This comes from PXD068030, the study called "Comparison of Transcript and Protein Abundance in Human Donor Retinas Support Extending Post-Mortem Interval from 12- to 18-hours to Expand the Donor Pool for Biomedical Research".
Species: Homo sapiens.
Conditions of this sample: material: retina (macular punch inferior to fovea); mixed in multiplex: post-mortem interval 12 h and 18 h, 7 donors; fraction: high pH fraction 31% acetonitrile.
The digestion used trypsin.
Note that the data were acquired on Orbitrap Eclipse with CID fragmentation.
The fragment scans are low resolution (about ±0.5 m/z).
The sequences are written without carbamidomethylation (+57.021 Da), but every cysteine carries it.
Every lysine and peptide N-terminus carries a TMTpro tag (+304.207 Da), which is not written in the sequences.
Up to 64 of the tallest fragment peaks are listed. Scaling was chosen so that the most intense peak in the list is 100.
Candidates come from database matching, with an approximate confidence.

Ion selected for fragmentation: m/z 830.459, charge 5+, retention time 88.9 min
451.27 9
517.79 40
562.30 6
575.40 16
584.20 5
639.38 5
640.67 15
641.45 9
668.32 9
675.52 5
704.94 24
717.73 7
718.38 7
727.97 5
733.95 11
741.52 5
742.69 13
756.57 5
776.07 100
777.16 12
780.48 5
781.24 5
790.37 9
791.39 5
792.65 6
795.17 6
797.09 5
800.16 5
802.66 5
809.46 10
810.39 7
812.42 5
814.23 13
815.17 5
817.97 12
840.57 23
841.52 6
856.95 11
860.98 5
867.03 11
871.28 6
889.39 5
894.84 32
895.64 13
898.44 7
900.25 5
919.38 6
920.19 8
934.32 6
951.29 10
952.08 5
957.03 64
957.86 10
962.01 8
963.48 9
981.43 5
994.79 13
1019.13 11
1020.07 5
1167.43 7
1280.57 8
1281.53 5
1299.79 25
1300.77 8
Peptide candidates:
  SEFPESWLWNVEDLKEPPKN(deam)GISTK (90%)
Modified residues: deamidation on N20
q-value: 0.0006
Taxon: Homo sapiens
Measured neutral mass: 4147.259 Da
Annotated peaks: 451.27 = y1; 639.38 = y3; 809.46 = y5; 776.07 = y9++; 742.69 = y12+++; 856.95 = y15+++; 894.84 = y16+++; 957.03 = y17+++; 994.79 = y18+++; 668.32 = b3; 981.43 = b6; 1167.43 = b7; 1280.57 = b8; 733.95 = b9++; 1019.13 = b14++; 1299.79 = b16++; 963.48 = b6-H2O; 840.57 = y10++ or b11++; 1281.53 = b8 isotope